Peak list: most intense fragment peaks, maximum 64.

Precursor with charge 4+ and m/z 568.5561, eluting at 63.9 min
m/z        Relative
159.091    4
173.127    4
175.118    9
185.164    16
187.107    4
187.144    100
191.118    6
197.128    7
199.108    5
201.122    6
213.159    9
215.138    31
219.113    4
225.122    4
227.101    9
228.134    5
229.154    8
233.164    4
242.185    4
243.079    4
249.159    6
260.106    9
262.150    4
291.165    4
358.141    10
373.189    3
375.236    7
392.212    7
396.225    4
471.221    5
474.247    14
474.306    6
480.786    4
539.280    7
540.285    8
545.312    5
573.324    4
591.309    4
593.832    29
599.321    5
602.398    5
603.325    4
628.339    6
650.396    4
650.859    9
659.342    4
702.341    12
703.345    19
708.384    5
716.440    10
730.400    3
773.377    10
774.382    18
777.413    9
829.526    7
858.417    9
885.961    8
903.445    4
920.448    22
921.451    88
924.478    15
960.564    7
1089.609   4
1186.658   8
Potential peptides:
  MQLKPMEINPEMLNKVLSR, probability 99%
Formula: C98H171N27O28S3
Precursor mass error: +0.2 ppm
Explained intensity: 24%
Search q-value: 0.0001
Taxon: Homo sapiens
Neutral mass: 2270.195 Da
Order not shown by the fragments: M1-Q2, P5-E7
Fragment annotation: 175.118: y1; 243.079: b2-NH3; 260.106: b2; 262.150: y2; 358.141: int. PME; 373.189: b3; 375.236: y3; 396.225: y10+++; 474.306: y4; 480.786: y8++; 545.312: y9++; 593.832: y10++; 602.398: y5; 650.859: y11++; 716.440: y6; 829.526: y7; 858.417: b7; 885.961: y15++; 960.564: y8; 1089.609: y9; 1186.658: y10

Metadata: Biological source: Homo sapiens. Conditions of this sample: material: healthy skin; clinical group: healthy volunteer. The digesting enzyme was trypsin. Which instrument and fragmentation? Q Exactive and HCD.